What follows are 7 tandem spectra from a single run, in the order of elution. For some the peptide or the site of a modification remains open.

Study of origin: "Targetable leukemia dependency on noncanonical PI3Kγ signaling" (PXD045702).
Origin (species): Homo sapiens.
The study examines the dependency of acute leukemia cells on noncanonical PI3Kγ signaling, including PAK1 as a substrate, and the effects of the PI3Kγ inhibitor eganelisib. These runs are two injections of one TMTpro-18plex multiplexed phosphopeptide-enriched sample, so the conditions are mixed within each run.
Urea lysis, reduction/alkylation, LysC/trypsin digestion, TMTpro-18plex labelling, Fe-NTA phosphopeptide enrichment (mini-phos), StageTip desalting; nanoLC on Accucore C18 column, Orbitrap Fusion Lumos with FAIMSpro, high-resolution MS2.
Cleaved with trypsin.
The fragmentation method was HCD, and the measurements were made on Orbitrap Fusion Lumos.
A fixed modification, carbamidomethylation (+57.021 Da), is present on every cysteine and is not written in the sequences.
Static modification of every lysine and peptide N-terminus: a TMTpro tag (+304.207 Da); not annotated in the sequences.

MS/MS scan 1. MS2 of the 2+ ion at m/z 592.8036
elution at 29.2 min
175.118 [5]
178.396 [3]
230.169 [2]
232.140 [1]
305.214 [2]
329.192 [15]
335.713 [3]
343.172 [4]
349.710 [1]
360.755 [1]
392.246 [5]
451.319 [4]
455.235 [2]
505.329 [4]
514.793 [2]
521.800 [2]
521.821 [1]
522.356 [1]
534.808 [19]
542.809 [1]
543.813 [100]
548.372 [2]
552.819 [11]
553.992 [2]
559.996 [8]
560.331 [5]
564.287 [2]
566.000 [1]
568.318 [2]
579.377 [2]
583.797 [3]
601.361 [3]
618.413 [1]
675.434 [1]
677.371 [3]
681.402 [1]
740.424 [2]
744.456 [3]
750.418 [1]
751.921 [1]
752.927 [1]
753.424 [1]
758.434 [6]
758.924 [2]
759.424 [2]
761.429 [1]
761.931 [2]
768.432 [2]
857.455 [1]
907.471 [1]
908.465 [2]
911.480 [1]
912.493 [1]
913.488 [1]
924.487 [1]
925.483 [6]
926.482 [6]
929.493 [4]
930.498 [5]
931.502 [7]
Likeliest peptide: SLSS(+79.97)PPGR
Confidence in the match: medium, 65%
Other candidates: SLS(+79.97)SPPGR [very low, 30%]
Source protein: von Willebrand factor A domain-containing protein 5B2 (VWA5B2, Q8N398)
Protein's organism: Homo sapiens
Observed mass: 1183.593 Da
Identified fragments under the best match:
- y1, 175.118
- y2, 232.140
- tag ion, 305.214
- y3, 329.192
- b1, 392.246
- b2, 505.329
- precursor-98^2, 543.813
- precursor-18^2, 583.797
- b5-98, 758.434

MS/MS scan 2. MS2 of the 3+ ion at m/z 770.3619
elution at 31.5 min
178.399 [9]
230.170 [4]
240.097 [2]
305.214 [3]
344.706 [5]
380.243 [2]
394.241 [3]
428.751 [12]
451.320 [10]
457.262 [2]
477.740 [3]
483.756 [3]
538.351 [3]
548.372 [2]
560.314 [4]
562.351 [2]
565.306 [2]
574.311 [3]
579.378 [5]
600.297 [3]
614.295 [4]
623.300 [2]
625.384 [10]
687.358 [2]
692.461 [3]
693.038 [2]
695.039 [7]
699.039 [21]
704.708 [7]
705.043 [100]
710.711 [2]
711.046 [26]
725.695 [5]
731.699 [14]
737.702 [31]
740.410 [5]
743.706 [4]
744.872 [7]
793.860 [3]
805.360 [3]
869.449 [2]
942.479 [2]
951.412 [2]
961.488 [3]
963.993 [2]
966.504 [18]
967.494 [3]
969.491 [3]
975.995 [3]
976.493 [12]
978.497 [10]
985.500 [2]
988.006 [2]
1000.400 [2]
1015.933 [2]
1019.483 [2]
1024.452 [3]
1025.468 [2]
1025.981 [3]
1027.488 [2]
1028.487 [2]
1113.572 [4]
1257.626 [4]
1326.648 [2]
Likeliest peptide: AS(+79.97)SRVS(+79.97)GSFPEDSSK
Confidence in the match: low, 50%
Other candidates: ASS(+79.97)RVS(+79.97)GSFPEDSSK [low, 45%]
Source protein: Syntaxin-7 (STX7, O15400)
Protein's organism: Homo sapiens
Observed mass: 2308.064 Da
Identified fragments under the best match:
- tag ion, 305.214
- b4-98^2, 344.706
- b5-98^2, 394.241
- y1, 451.320
- b6-98^2, 477.740
- y6^2, 483.756
- y2, 538.351
- b9-98^2, 623.300
- y3, 625.384
- precursor-98^3, 737.702
- y4, 740.410
- b12-98^2, 793.860
- y5, 869.449
- y6, 966.504
- y7, 1113.572
- y9, 1257.626
- y10-98, 1326.648

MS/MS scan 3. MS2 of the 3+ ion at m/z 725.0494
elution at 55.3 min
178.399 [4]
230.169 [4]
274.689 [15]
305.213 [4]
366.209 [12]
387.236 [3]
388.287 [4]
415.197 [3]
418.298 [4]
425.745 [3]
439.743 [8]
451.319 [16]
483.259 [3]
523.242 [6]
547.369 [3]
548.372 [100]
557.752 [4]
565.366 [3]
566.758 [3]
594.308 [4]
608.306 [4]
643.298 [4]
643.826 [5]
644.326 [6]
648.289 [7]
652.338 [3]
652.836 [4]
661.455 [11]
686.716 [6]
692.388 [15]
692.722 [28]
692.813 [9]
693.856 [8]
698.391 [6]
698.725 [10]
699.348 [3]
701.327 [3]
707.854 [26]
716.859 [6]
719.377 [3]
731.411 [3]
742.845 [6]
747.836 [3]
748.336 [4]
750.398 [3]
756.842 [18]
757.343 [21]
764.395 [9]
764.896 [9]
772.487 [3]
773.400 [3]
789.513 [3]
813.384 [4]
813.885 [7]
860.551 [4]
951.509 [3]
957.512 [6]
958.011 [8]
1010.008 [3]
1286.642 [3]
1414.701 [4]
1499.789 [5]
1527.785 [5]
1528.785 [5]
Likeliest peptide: S(+79.97)RNSFSSYAQLPK
Confidence in the match: fairly high, 90%
Observed mass: 2172.126 Da
Identified fragments:
- y2^2, 274.689
- tag ion, 305.213
- b4-98^2, 366.209
- b4^2, 415.197
- b5-98^2, 439.743
- y1, 451.319
- b6-98^2, 483.259
- b6-18^2, 523.242
- y2, 548.372
- b7-18^2, 566.758
- b8-98^2, 608.306
- b9-98^2, 643.826
- b9-98^2 M+1, 644.326
- b8-18^2, 648.289
- y3, 661.455
- precursor-98^3, 692.388
- precursor-98^3 M+1, 692.722
- b9^2, 692.813
- b10-98^2, 707.854
- precursor-17^3, 719.377
- b4-98, 731.411
- b10-18^2, 747.836
- b10-17^2, 748.336
- b10^2, 756.842
- b10^2 M+1, 757.343
- b11-98^2, 764.395
- y11-17^2, 764.896
- y4-17, 772.487
- y4, 789.513
- b11^2, 813.384
- b11^2 M+1, 813.885
- y5, 860.551
- b9-98, 1286.642
- b10-98, 1414.701
- b11-98, 1527.785
- y11-17, 1528.785

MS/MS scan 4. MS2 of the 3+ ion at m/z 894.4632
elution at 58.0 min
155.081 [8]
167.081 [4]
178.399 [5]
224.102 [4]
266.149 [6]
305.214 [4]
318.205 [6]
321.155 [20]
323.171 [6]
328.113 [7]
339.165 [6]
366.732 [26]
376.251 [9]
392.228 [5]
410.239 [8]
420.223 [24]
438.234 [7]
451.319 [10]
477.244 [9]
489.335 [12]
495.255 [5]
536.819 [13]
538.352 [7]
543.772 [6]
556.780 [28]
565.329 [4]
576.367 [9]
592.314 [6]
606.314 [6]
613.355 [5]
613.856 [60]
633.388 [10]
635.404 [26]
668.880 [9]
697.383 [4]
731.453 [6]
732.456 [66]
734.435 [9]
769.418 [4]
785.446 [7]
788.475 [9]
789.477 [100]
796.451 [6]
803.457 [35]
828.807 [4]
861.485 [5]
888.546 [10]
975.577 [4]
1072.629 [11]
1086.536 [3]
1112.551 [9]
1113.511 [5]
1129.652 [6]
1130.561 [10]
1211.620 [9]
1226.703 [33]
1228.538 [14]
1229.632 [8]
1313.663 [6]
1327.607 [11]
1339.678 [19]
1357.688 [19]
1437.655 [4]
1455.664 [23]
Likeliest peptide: ALSGTS(+79.97)PDDVQPGPSVGPPSK
Confidence in the match: high, 98%
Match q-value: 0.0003
Source protein: Nitric oxide synthase-interacting protein (NOSIP, Q9Y314)
Protein's organism: Homo sapiens
Observed mass: 2680.368 Da
Identified fragments:
- internal PG, 155.081
- tag ion, 305.214
- y3^2, 318.205
- internal PDD, 328.113
- internal PGPS, 339.165
- y4^2, 366.732
- b1, 376.251
- internal PGPSV, 438.234
- y1, 451.319
- b2, 489.335
- internal PGPSVG, 495.255
- y8^2, 536.819
- y2, 538.352
- y9^2, 565.329
- b3, 576.367
- y10^2, 613.856
- b4, 633.388
- y3, 635.404
- y11-18^2, 668.880
- y4, 732.456
- b5, 734.435
- y5, 789.477
- b6-98, 803.457
- y6, 888.546
- y7, 975.577
- y8, 1072.629
- b8, 1113.511
- y9, 1129.652
- b9-98, 1130.561
- y10, 1226.703
- b9, 1228.538
- b10-98, 1229.632
- b10, 1327.607
- b11-98, 1357.688
- b11-18, 1437.655
- b11, 1455.664

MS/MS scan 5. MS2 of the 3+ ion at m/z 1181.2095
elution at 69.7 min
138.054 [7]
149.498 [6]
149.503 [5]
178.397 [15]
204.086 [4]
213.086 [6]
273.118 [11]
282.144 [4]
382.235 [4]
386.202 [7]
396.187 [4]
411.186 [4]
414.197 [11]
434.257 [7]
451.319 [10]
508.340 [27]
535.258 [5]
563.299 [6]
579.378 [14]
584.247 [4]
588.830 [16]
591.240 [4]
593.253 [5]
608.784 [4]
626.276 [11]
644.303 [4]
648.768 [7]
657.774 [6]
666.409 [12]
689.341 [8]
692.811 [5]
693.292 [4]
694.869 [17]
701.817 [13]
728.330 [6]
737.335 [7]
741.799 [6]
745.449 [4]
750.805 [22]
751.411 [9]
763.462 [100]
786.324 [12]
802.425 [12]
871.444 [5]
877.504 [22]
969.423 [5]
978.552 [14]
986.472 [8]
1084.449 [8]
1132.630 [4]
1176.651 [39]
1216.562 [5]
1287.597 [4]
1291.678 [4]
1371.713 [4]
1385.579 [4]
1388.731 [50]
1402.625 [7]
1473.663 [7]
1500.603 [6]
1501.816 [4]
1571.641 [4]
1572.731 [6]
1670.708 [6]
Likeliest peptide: EEGS(+79.97)LS(+79.97)DTEADAVSGQLPDPTTNPSAGK
Confidence in the match: fairly high, 95%
Source protein: Leucine-rich repeat-containing protein 47 (LRRC47, Q8N1G4)
Protein's organism: Homo sapiens
Observed mass: 3540.607 Da
Identified fragments:
- internal PD, 213.086
- internal SGQ, 273.118
- y5^2, 382.235
- internal SGQL, 386.202
- internal PDPT, 411.186
- internal PTTN, 414.197
- b1, 434.257
- y1, 451.319
- y2, 508.340
- b2, 563.299
- y3, 579.378
- y9^2, 588.830
- internal PDPTTN, 626.276
- y4, 666.409
- b4-98, 689.341
- y11^2, 694.869
- y5-18, 745.449
- y12^2, 751.411
- y5, 763.462
- b5-98, 802.425
- y6, 877.504
- b6-98, 969.423
- y7, 978.552
- b7-98, 1084.449
- y9, 1176.651
- y10, 1291.678
- y11-17, 1371.713
- b10-98, 1385.579
- y11, 1388.731
- b11-98, 1500.603
- y12, 1501.816
- b12-98, 1571.641
- b13-98, 1670.708

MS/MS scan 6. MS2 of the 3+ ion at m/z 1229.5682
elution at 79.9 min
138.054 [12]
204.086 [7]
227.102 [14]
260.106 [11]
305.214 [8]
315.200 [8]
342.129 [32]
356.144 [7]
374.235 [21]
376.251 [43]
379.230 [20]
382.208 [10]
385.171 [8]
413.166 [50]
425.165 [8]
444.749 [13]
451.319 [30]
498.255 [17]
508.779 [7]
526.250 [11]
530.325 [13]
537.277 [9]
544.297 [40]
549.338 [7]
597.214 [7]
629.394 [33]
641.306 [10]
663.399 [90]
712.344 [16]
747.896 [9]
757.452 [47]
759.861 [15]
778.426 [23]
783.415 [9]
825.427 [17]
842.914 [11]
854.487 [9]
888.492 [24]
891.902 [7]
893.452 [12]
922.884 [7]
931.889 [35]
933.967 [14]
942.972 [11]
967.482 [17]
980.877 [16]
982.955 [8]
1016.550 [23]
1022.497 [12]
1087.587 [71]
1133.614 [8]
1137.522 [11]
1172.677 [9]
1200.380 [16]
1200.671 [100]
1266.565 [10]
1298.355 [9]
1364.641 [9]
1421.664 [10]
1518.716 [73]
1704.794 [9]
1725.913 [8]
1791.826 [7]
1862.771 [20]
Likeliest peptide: S(+79.97)PTTSPIYHNGQDLSWPGPANDSTLEAQYR
Confidence in the match: medium, 70%
Other candidates: SPTTS(+79.97)PIYHNGQDLSWPGPANDSTLEAQYR [very low, 15%]
Source protein: Docking protein 3 (DOK3, Q7L591)
Protein's organism: Homo sapiens
Observed mass: 3685.683 Da
Identified fragments under the best match:
- tag ion, 305.214
- y4, 537.277
- y14^2, 759.861
- b13-98^2, 842.914
- b13^2, 891.902
- b15-98^2, 942.972
- y8, 967.482
- b15-18^2, 982.955
- b8-98, 1133.614
- y12, 1364.641
- y13, 1421.664
- y14, 1518.716
- y15, 1704.794
- y16, 1791.826

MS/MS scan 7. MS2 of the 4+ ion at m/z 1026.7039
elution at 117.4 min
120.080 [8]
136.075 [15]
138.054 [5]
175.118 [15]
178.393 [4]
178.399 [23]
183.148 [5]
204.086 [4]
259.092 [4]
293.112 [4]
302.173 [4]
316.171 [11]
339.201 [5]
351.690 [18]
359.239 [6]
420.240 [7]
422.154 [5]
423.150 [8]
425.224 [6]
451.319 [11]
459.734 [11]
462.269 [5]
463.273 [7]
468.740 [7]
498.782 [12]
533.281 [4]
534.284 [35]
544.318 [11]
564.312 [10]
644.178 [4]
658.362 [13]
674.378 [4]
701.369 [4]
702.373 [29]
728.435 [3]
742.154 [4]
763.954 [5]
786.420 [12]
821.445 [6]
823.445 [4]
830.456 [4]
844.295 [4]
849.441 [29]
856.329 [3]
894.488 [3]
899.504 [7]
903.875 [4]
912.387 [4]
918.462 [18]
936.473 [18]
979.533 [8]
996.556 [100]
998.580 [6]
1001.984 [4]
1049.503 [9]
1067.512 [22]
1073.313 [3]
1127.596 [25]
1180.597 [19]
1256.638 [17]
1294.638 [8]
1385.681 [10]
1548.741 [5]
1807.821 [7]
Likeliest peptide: DNPAFSMLNDS(+79.97)DDDVIYGSDYEEMPLQNGQAIR
Confidence in the match: fairly high, 95%
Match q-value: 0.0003
Source protein: Transmembrane protein 181 (TMEM181, Q9P2C4)
Protein's organism: Homo sapiens
Observed mass: 4102.786 Da
Identified fragments:
- immonium F, 120.080
- immonium Y, 136.075
- y1, 175.118
- internal EE, 259.092
- internal YE, 293.112
- internal PLQ, 339.201
- y3, 359.239
- b1, 420.240
- internal YEE, 422.154
- internal YGSD, 423.150
- y9^2, 498.782
- b2, 534.284
- y5, 544.318
- y6, 658.362
- a4, 674.378
- b4, 702.373
- y7, 786.420
- a5, 821.445
- b5, 849.441
- y8, 899.504
- b6-18, 918.462
- b6, 936.473
- y9-17, 979.533
- y9, 996.556
- b7-18, 1049.503
- b7, 1067.512
- y10, 1127.596
- b8, 1180.597
- y11, 1256.638
- b9, 1294.638
- y12, 1385.681
- y13, 1548.741
- y16, 1807.821